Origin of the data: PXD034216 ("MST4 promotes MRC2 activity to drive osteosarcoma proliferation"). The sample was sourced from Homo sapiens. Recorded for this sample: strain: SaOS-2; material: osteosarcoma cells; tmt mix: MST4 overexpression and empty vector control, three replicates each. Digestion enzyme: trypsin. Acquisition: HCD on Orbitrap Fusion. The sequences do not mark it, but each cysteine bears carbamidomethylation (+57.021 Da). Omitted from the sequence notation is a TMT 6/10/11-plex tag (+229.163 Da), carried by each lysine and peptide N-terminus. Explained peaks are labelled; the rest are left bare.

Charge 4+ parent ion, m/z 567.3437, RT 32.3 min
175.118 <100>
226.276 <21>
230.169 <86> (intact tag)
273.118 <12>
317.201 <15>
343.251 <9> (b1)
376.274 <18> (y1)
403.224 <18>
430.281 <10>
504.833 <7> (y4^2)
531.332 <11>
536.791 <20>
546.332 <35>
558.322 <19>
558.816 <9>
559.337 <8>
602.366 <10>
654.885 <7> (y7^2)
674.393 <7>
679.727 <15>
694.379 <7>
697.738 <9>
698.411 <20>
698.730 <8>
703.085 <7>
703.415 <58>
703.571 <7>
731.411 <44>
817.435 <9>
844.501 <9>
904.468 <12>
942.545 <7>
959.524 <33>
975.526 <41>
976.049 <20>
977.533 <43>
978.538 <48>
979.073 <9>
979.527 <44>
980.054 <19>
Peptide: LKEEGNEQFKK
Match confidence: fairly confident
Chemical formula: C91[13C]16H176N20[15N]4O28
Precursor error: -2.1 ppm
Intensity explained: 14%
Bonds covered: 4 of 10
Protein's organism: Homo sapiens
Stretches of unproven order: K2-E4, G5-E7, Q8-K10